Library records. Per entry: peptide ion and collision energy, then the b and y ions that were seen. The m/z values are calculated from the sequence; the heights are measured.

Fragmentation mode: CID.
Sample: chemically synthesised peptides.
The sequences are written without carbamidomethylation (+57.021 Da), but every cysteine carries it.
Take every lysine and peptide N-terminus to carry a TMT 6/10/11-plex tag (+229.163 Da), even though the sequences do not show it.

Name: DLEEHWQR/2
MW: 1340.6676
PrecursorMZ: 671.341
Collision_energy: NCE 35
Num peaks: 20
303.178 5 y2
313.662 2 y4^2+
345.197 37 b1
378.183 1 y5^2+
427.216 22 b5^2+
442.704 3 y6^2+
458.281 14 b2
489.257 24 y3
499.246 3 y7^2+
520.256 21 b6^2+
584.285 28 b7^2+
587.324 60 b3
626.316 100 y4
716.366 85 b4
755.358 45 y5
853.425 40 b5
884.401 16 y6
997.485 44 y7
1039.505 16 b6
1167.563 30 b7

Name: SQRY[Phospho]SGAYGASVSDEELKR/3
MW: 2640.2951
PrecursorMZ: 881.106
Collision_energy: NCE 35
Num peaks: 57
317.202 1 b1
323.234 12 y3^2+
387.755 24 y4^2+
422.699 7 b4^2+
445.261 3 b2
452.277 100 y5^2+
466.215 2 b5^2+
494.726 2 b6^2+
509.790 6 y6^2+
530.245 5 b7^2+
532.377 4 y2
553.306 9 y7^2+
601.362 6 b3
602.840 11 y8^2+
611.776 8 b8^2+
640.287 20 b9^2+
645.461 9 y3
646.356 20 y9^2+
675.806 15 b10^2+
681.875 6 y10^2+
710.386 53 y11^2+
719.322 5 b11^2+
768.856 8 b12^2+
774.503 13 y4
791.917 19 y12^2+
812.372 4 b13^2+
827.436 21 y13^2+
844.392 14 b4
855.947 30 y14^2+
869.885 46 b14^2+
899.463 5 y15^2+
903.546 24 y5
931.424 4 b5
934.407 4 b15^2+
988.445 4 b6
998.928 9 b16^2+
1018.573 6 y6
1020.977 4 y16^2+
1055.470 3 b17^2+
1059.482 9 b7
1099.028 5 y17^2+
1105.605 24 y7
1163.057 2 y18^2+
1204.673 9 y8
1222.546 11 b8
1234.099 29 b18^2+
1279.567 3 b9
1291.706 8 y9
1350.604 5 b10
1362.743 4 y10
1419.764 5 y11
1536.705 2 b12
1582.827 1 y12
1623.737 2 b13
1738.764 19 b14
1867.806 3 b15
1996.849 3 b16

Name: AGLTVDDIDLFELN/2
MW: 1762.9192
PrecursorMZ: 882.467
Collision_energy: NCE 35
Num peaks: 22
301.207 7 b1
358.229 17 b2
375.187 17 y3
471.313 17 b3
522.256 14 y4
572.361 14 b4
635.340 17 y5
671.429 38 b5
750.367 31 y6
786.456 48 b6
863.451 62 y7
901.483 21 b7
978.478 10 y8
1014.567 62 b8
1093.505 10 y9
1129.594 48 b9
1192.573 3 y10
1242.678 100 b10
1293.621 3 y11
1389.746 52 b11
1406.705 3 y12
1518.789 28 b12

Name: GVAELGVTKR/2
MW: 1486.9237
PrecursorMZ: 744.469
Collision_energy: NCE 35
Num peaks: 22
287.192 23 b1
386.260 38 b2
451.803 19 y6^2+
457.297 32 b3
516.324 6 y7^2+
532.377 9 y2
551.843 6 y8^2+
586.340 100 b4
601.377 9 y9^2+
633.424 26 y3
657.413 49 b9^2+
699.424 40 b5
732.493 9 y4
756.445 17 b6
789.514 60 y5
855.514 23 b7
902.598 85 y6
956.561 11 b8
1031.641 32 y7
1102.678 62 y8
1201.747 15 y9
1313.819 36 b9